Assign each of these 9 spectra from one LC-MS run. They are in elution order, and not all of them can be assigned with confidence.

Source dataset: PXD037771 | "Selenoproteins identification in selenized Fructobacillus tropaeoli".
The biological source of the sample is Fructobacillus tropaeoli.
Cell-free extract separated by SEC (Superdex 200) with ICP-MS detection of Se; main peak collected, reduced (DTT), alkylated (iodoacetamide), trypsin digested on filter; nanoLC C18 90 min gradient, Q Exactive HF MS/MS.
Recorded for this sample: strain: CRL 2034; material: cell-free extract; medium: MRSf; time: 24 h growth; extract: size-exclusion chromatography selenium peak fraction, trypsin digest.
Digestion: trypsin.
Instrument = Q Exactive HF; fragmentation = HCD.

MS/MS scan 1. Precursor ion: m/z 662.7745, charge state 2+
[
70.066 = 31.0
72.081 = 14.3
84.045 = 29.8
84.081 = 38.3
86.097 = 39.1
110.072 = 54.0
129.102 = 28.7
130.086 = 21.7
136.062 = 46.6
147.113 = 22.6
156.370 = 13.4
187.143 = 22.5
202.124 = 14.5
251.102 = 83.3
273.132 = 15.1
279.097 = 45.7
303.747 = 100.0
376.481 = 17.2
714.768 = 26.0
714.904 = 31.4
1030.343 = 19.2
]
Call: not identified

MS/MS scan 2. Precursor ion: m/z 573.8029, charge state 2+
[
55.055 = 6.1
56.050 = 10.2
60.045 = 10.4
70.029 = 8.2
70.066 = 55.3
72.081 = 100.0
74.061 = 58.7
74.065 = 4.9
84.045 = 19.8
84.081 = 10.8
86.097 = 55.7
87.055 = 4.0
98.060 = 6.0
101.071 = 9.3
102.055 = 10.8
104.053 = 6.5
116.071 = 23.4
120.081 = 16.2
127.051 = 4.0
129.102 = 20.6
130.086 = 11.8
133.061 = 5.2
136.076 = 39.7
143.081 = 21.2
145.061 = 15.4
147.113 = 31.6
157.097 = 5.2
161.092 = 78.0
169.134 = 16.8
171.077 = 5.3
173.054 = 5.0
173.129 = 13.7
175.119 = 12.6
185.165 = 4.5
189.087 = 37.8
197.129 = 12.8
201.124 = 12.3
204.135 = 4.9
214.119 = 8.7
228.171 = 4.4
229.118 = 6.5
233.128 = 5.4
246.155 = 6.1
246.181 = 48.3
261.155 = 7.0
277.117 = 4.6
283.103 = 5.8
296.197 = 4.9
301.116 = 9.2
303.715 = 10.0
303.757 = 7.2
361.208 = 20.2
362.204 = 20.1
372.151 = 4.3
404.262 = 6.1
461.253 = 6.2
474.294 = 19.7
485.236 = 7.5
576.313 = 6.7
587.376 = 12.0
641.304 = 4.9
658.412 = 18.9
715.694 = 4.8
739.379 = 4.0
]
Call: none found

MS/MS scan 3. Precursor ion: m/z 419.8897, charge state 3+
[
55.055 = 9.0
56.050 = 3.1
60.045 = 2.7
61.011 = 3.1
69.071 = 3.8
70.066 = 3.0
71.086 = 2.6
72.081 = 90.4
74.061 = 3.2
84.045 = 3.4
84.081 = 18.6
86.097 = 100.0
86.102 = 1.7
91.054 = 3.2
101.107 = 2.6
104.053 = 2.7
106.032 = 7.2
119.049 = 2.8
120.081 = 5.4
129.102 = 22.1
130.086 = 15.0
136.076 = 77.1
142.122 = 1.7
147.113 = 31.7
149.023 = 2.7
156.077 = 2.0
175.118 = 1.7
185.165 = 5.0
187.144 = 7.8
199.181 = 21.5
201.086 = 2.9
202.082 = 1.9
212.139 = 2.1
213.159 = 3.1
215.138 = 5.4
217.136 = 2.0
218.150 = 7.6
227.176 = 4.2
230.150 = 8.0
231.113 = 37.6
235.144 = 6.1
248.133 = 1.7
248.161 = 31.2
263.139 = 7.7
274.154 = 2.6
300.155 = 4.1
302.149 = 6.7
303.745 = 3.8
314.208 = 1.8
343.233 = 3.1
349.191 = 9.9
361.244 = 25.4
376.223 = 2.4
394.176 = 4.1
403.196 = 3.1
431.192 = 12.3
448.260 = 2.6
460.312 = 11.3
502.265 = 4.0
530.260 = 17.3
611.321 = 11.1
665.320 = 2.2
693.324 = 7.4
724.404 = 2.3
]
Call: not identified

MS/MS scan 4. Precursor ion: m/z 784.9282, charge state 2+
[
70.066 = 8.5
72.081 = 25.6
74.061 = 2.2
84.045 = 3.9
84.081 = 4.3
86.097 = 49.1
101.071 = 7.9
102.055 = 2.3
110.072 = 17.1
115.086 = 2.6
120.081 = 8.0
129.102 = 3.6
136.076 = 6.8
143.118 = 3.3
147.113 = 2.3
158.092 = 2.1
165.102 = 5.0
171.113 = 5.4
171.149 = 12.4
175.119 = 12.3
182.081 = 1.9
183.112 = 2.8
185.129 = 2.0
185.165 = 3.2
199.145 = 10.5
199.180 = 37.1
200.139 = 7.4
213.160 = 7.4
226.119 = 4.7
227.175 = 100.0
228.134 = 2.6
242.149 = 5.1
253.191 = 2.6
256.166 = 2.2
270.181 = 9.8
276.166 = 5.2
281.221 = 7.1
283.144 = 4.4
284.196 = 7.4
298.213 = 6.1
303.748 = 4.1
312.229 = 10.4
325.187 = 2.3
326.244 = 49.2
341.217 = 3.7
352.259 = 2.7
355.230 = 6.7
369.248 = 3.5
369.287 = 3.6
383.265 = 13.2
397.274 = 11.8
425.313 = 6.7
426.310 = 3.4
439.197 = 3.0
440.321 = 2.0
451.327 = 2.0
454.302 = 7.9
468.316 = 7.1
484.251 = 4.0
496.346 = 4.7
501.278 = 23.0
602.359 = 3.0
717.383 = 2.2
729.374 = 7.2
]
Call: no reliable match

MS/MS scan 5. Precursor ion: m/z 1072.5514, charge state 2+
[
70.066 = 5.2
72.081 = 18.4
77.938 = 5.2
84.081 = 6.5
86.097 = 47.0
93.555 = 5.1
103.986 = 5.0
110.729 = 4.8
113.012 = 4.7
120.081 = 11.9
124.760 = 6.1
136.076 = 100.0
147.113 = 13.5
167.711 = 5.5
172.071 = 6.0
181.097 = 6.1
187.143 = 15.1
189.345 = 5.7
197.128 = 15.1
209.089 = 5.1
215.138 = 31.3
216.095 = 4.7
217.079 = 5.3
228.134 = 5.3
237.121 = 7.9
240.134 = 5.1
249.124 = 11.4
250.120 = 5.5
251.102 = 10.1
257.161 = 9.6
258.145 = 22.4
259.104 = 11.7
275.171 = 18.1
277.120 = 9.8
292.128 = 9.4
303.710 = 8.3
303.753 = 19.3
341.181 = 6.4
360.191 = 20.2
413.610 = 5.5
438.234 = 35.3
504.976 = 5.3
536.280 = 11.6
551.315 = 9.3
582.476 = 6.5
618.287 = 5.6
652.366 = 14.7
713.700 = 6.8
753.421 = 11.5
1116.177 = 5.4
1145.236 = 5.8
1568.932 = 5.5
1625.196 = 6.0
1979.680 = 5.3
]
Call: no peptide assigned

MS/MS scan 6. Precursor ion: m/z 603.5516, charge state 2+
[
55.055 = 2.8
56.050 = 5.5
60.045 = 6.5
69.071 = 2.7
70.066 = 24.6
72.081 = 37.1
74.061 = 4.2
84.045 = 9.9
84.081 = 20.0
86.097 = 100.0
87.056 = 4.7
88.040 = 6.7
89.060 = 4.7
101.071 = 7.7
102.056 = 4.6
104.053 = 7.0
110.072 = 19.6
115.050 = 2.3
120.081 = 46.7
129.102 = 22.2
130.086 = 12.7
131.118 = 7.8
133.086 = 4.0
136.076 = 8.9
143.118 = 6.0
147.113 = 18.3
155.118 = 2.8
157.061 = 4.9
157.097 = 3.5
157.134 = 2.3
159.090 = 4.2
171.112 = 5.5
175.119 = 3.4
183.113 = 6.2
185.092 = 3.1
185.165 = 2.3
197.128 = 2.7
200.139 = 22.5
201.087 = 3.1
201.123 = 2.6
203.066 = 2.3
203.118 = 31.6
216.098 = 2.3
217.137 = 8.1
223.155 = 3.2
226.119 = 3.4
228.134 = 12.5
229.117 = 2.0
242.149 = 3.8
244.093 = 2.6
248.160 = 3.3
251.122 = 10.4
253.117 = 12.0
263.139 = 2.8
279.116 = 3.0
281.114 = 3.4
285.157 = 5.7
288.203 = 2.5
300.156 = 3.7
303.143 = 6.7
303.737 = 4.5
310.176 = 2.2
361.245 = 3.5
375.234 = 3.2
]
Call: no reliable match

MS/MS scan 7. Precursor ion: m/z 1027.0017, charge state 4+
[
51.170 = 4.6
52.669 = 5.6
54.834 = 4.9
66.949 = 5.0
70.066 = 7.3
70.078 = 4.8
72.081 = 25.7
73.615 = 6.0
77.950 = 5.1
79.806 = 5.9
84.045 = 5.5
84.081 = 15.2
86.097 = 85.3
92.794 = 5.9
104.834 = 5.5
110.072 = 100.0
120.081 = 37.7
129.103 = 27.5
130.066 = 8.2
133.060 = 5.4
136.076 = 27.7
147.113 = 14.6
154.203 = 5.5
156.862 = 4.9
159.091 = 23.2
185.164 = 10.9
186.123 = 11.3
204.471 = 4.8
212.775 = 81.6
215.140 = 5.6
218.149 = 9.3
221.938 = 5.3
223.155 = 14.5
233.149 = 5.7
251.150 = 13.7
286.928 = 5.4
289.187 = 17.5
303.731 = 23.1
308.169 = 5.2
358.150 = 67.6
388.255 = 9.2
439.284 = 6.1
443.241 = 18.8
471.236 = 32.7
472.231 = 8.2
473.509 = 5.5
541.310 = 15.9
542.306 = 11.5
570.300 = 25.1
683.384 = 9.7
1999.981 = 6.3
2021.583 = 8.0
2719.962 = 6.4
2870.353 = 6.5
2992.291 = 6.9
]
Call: no confident match
Part of the spectrum fits: YGHLVIETWLSDEGTGKPGSINHISMNTSDADAAFVAAK [z=4] - 147.113 = y1, 218.149 = y2, 289.187 = y3, 358.150 = b3, 388.255 = y4, 471.236 = b4, 570.300 = b5, 683.384 = b6

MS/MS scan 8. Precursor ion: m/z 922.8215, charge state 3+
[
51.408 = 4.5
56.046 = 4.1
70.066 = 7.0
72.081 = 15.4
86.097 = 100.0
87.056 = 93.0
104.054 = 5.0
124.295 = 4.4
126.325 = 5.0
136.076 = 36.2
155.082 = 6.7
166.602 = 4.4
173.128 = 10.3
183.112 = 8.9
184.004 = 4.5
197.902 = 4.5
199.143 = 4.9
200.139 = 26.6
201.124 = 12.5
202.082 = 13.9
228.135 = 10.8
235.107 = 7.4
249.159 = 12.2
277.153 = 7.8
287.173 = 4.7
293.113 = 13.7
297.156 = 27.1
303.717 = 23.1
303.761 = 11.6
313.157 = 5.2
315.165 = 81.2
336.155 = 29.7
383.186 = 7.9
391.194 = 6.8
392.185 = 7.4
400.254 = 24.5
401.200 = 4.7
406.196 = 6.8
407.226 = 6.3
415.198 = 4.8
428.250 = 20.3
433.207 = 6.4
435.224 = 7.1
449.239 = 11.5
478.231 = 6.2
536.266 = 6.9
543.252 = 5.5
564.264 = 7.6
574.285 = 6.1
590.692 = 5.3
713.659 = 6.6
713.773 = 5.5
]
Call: AIDQGTQLEDLELLAREKGAYYLR selected as M+1, outside chance
Marked peaks: 86.097 = imm(L/I), 136.076 = imm(Y)

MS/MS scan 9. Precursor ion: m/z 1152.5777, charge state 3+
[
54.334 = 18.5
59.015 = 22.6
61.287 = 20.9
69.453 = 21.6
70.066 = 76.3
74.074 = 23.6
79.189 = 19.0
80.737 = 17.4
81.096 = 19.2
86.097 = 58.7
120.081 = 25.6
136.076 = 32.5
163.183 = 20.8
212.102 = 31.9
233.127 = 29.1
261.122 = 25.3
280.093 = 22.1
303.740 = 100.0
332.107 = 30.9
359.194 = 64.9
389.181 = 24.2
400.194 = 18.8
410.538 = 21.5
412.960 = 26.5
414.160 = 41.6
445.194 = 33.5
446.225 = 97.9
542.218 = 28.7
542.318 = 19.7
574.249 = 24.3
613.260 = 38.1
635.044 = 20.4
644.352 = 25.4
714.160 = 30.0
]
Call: YISDELFETSVPNSDQAPYQTILSLVVSPDK, uncertain
Marked peaks: 70.066 = imm(P), 86.097 = imm(L/I), 120.081 = imm(F), 136.076 = imm(Y), 332.107 = int. SDE, 359.194 = y3, 389.181 = int. PYQ, 414.160 = int. PNSD, 445.194 = int. ISDE, 446.225 = y4, 542.218 = int. PNSDQ, 613.260 = int. PNSDQA, 644.352 = y6